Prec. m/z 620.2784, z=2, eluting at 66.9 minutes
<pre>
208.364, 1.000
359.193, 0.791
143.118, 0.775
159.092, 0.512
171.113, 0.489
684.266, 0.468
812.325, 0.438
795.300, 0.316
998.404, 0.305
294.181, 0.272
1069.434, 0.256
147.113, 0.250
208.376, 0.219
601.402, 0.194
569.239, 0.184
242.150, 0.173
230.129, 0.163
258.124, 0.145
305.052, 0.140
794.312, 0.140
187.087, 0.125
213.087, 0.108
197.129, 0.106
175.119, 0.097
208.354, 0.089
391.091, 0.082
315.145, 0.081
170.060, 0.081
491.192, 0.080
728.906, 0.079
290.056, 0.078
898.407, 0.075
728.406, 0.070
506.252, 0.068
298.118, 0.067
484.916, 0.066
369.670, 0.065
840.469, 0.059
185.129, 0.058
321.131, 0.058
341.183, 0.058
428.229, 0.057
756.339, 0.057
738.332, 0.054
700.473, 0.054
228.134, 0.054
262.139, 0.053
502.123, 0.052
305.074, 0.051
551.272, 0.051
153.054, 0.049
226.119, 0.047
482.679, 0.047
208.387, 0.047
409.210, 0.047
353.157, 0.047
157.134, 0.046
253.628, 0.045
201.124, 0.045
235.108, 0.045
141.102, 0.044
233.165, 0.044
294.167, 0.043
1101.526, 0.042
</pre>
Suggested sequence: GLAWQDC(cam)DFK
Match confidence: firm, 99%
Modified residues: carbamidomethylation on C7; Precursor error: +2.6 ppm; Explained intensity: 53%; Measured neutral mass: 1238.542 Da
Peaks accounted for:
- 143.118: a2
- 147.113: y1
- 157.134: int LA-CO
- 159.092: Imm-W
- 171.113: b2
- 185.129: int LA
- 230.129: int AW-CO
- 242.150: b3
- 258.124: int AW
- 294.181: y2
- 315.145: int WQ
- 391.091: int DC(cam)D
- 409.210: y3
- 428.229: b4
- 491.192: y7-NH3^2+
- 569.239: y4
- 684.266: y5
- 794.312: y6-H2O
- 795.300: y6-NH3
- 812.325: y6
- 998.404: y7
- 1069.434: y8

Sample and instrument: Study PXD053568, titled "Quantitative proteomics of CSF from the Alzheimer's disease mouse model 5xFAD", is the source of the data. The origin of the sample is Mus musculus. Experimental condition: material: cerebrospinal fluid. Protease: trypsin. The fragmentation method was HCD, and the measurements were made on Q Exactive HF.